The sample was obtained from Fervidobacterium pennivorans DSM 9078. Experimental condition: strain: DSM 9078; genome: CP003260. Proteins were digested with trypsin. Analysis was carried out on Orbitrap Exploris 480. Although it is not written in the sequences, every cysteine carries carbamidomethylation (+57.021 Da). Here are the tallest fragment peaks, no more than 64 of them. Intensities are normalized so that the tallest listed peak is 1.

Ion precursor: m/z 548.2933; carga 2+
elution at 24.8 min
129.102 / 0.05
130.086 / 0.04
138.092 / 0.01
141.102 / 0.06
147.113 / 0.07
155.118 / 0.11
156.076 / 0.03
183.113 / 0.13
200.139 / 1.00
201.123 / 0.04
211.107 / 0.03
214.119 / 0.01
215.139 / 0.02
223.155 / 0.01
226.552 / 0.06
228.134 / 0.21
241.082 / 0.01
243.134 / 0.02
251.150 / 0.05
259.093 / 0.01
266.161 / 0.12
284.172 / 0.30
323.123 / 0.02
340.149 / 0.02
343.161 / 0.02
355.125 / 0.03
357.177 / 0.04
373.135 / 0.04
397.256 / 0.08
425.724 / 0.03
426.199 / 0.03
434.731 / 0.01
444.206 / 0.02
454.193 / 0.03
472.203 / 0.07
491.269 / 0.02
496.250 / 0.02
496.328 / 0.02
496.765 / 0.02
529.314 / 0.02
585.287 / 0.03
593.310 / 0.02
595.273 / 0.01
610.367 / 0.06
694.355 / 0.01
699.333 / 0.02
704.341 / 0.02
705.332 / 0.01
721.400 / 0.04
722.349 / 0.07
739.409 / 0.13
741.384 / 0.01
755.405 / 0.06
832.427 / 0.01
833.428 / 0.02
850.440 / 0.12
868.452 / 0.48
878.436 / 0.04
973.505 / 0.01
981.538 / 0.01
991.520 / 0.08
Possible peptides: {"NIEENVIHK": "99%"}
Chemical formula: C47H78N14O16; Matched intensity: 76%; Cleavages seen: 8 of 8; Protein match: Asp23/Gls24 family envelope stress response protein (Ferpe_0054, H9U9M3); Protein positions: 81-89; Observed mass: 1094.572 Da; Order not shown by the fragments: none
Interpreted peaks:
y_1-H2O	129.10
y_1-NH3	130.09
y_1	147.11
a_2	200.14
b_2-NH3	211.11
internal NV	214.12
internal IE-CO	215.14
internal IH-CO	223.16
b_2	228.13
internal EE-H2O	241.08
internal IE	243.13
internal IH	251.15
internal EE	259.09
y_2-H2O	266.16
y_2	284.17
b_3-NH3	340.15
internal ENV	343.16
internal EEN-H2O	355.13
b_3	357.18
internal EEN	373.14
y_3	397.26
y_7-H2O²⁺	425.72
y_7²⁺	434.73
internal EENV	472.20
y_8²⁺	491.27
y_4	496.33
y_5	610.37
b_6	699.33
y_6-H2O	721.40
y_6	739.41
y_7-H2O	850.44
y_7	868.45
y_8	981.54